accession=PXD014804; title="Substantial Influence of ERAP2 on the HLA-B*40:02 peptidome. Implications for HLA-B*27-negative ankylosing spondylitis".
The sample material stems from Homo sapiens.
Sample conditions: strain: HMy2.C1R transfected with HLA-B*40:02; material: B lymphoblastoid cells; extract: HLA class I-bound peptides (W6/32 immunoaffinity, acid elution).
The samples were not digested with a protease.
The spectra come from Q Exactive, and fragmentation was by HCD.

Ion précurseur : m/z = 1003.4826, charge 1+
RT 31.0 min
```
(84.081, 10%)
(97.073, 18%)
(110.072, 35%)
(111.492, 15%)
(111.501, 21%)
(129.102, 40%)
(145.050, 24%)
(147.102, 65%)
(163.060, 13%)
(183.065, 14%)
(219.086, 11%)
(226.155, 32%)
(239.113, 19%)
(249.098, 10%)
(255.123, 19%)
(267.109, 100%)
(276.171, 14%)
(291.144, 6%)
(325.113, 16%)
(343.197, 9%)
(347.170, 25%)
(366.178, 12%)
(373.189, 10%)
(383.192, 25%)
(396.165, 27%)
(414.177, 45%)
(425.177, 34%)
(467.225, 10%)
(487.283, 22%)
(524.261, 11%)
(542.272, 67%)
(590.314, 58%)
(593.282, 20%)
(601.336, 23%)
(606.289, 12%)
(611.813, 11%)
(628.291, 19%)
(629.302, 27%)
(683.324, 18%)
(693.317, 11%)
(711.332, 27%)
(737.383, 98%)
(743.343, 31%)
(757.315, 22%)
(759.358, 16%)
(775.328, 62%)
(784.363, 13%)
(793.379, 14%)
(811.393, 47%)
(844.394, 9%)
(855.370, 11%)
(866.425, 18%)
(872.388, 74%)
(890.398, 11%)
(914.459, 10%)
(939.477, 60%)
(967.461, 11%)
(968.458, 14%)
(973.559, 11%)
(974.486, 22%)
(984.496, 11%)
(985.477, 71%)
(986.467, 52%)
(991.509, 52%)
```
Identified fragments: 590.314 = y5, 737.383 = y6 +F, 866.425 = y7 +E, 267.109 = b2 +HE, 414.177 = b3 +F, 542.272 = b4 +K, 629.302 = b5 +S, 743.343 = b6 +N, 872.388 = b7 +E, 524.261 = b4-H2O, 855.370 = b7-NH3, 239.113 = a2, 844.394 = a7, 985.477 = prec-H2O, 276.171 = internal FK, 84.081 = immonium K-NH3, 110.072 = immonium H
Candidate: HEFKSNEL, near certain
PTMs: none
Mass error: -1.7 ppm
Share of listed intensity explained: 40%
Bond coverage: 7 of 7
Protein match: Exportin-2 (CSE1L, P55060)
Residues: 162-169